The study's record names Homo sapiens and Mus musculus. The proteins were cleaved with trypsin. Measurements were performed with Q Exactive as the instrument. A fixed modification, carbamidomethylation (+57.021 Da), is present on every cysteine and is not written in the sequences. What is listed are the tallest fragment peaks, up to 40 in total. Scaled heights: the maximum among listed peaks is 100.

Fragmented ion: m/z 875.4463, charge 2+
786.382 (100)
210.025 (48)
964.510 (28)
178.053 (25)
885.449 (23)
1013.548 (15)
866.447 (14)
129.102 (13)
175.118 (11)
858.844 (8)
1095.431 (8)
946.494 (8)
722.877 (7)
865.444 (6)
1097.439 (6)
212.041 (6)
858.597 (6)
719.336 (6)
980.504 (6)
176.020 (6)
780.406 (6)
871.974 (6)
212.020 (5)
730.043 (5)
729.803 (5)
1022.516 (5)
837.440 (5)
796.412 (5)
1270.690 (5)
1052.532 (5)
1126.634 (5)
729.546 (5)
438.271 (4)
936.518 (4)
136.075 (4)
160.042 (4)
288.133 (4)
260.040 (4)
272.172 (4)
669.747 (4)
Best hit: ASFSSGSLKVPGGAGGGSAR, probability 90%
Molecular formula: C73H120N24O26
Calculated monoisotopic mass: 1748.8806 Da
Precursor mass error: -1.4 ppm
Intensity explained: 55%
Bond coverage: 8 of 19
Matched peaks: 175.118 y1; 288.133 b3-H2O; 719.336 b8-H2O; 722.877 y17²⁺; 786.382 y10; 796.412 y18²⁺; 837.440 a9; 865.444 b9; 866.447 parent-H2O²⁺; 885.449 y11; 936.518 a10; 946.494 b10-H2O; 964.510 b10; 1013.548 y12; 1126.634 y13; 1270.690 y15